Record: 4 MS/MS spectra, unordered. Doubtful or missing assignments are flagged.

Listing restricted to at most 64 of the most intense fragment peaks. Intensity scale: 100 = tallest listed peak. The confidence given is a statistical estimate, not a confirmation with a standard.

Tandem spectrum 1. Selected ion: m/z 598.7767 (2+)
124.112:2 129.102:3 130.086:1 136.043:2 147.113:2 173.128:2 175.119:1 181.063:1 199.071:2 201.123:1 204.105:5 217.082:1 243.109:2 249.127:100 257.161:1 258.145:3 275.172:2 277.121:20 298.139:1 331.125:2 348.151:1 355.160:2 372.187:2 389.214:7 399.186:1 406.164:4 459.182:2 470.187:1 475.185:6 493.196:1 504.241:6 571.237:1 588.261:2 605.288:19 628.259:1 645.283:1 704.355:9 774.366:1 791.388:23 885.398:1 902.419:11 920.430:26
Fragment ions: 147.113 -> y1 +K; 275.172 -> y2 +Q; 389.214 -> y3 +N; 504.241 -> y4 +D; 605.288 -> y5 +T; 704.355 -> y6 +V; 791.388 -> y7 +S; 920.430 -> y8 +E; 277.121 -> b2 +M(+31.99)I; 406.164 -> b3 +E; 493.196 -> b4 +S; 129.102 -> y1-H2O; 130.086 -> y1-NH3; 257.161 -> y2-H2O; 258.145 -> y2-NH3; 372.187 -> y3-NH3; 588.261 -> y5-NH3; 774.366 -> y7-NH3; 902.419 -> y8-H2O; 475.185 -> b4-H2O; 136.043 -> a1; 249.127 -> a2; 173.128 -> int(VT-CO); 199.071 -> int(ES-H2O); 201.123 -> int(VT); 217.082 -> int(ES); 243.109 -> int(NQ); 331.125 -> int(TDN); 459.182 -> int(TDNQ)
First choice: M(+31.99)IESVTDNQK (fairly confident)
Mods: dioxidation on M1
Mass error: -0.2 ppm
Intensity explained: 93%
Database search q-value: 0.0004
Stretches of unproven order: M1-I2

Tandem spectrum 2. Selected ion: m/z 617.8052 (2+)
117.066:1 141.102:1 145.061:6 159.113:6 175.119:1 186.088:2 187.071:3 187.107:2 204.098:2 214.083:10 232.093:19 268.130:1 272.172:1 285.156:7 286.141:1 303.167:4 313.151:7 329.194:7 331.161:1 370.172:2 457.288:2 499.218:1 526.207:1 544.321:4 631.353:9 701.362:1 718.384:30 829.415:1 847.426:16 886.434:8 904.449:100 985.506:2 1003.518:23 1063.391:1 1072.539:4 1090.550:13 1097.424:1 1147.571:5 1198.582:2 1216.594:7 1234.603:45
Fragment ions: 175.119 -> y1 +R; 272.172 -> y2 +P; 329.194 -> y3 +G; 457.288 -> y4 +K; 544.321 -> y5 +S; 631.353 -> y6 +S; 718.384 -> y7 +S; 847.426 -> y8 +E; 904.449 -> y9 +G; 1003.518 -> y10 +V; 1090.550 -> y11 +S; 1147.571 -> y12 +G; 145.061 -> b2 +SG; 232.093 -> b3 +S; 331.161 -> b4 +V; 701.362 -> y7-NH3; 829.415 -> y8-H2O; 886.434 -> y9-H2O; 985.506 -> y10-H2O; 1072.539 -> y11-H2O; 214.083 -> b3-H2O; 313.151 -> b4-H2O; 370.172 -> b5-H2O; 499.218 -> b6-H2O; 117.066 -> a2; 204.098 -> a3; 303.167 -> a4; 1234.603 -> p; 159.113 -> int(SV-CO); 187.071 -> int(GE); 187.107 -> int(SV); 268.130 -> int(VGE-H2O); 286.141 -> int(VGE)
First choice: SGSVGESSSKGPR (confident)
Mods: none
Mass error: +0.7 ppm
Intensity explained: 94%
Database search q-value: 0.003
Stretches of unproven order: none

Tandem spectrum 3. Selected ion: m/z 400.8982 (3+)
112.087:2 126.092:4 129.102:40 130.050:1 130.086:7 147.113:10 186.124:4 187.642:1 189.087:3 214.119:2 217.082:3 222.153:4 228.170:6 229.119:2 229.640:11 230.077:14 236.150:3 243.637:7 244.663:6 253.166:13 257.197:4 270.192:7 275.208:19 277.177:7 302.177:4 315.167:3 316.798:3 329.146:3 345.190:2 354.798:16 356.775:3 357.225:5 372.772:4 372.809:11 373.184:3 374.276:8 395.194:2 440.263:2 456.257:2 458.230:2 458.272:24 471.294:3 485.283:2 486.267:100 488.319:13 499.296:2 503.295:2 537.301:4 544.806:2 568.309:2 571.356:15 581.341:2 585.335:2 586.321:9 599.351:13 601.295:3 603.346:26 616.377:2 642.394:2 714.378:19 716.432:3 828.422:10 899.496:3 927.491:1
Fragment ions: no ion series assigned
First choice: no confident match

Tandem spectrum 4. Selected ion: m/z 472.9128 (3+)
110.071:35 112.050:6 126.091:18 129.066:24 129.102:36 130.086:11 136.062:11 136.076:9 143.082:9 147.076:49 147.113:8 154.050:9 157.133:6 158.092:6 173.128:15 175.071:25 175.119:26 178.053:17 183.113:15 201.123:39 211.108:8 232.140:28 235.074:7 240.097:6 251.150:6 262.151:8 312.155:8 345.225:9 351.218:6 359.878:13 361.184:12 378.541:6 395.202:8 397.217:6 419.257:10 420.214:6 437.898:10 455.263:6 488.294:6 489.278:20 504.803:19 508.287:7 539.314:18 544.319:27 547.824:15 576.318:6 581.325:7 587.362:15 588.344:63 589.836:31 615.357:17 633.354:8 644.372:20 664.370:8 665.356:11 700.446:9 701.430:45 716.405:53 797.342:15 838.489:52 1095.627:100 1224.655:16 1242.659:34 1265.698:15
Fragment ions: 175.119 -> y1 +R; 232.140 -> y2 +G; 361.184 -> y3 +Q(+0.98); 489.278 -> y4 +K; 588.344 -> y5 +V; 701.430 -> y6 +L; 351.218 -> y6^2+; 838.489 -> y7 +H; 504.803 -> y9^2+ +GL; 1095.627 -> y10 +S; 1242.659 -> y11 +M(+15.99); 665.356 -> y12^2+ +S; 175.071 -> b2 +SS; 158.092 -> y1-NH3; 539.314 -> y10-H2O^2+; 1224.655 -> y11-H2O; 1265.698 -> y12-CH4SO; 633.354 -> y12-CH4SO^2+; 147.076 -> a2; 235.074 -> int(SM(+15.99)); 251.150 -> int(LH); 395.202 -> int(SGLH); 110.071 -> immonium H
First choice: SSM(+15.99)SGLHLVKQ(+0.98)GR (confident)
Mods: oxidation on M3 and deamidation on Q11
Mass error: -1.8 ppm
Intensity explained: 52%
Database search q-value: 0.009
Stretches of unproven order: G5-L6

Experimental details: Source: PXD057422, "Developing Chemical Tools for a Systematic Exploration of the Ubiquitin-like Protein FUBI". Sample organism: Homo sapiens. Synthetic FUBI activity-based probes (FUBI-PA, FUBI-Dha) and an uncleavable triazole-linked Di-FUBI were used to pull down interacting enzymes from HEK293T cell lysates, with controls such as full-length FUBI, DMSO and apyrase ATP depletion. The peptides result from digestion with trypsin. Data acquired on Orbitrap Exploris 480. Fragment m/z values are singly charged equivalents where a charge could be assigned, and as recorded otherwise.